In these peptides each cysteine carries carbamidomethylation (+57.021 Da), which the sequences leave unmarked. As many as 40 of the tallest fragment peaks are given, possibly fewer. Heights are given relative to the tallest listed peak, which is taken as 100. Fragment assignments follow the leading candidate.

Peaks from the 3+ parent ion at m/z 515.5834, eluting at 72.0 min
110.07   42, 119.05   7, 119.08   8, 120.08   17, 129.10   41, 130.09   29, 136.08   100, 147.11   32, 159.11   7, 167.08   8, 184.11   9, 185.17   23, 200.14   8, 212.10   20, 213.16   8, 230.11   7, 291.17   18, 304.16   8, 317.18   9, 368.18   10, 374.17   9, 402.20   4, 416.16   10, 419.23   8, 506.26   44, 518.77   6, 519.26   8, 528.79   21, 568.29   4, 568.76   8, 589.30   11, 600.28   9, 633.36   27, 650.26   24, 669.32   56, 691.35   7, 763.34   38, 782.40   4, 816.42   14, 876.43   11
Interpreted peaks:
110.07 → imm H
129.10 → y_1-H2O
130.09 → y_1-NH3
136.08 → imm Y
147.11 → y_1
291.17 → y_3
402.20 → y_4-NH3
416.16 → b_3
419.23 → y_4
506.26 → y_5
650.26 → b_5
669.32 → y_6
691.35 → y_12++
763.34 → b_6
782.40 → y_7
876.43 → b_7
Rank 1: YDHYALLYSQGSK
Confidence: 99%
Precursor error: -1.5 ppm | Matched intensity: 64% | Bond coverage: 9 of 12

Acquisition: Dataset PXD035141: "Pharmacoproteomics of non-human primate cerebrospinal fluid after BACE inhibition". The material is from Macaca mulatta. Experimental condition: material: cerebrospinal fluid. Protease used: trypsin. The instrument in this experiment was Q Exactive; ions were fragmented by HCD.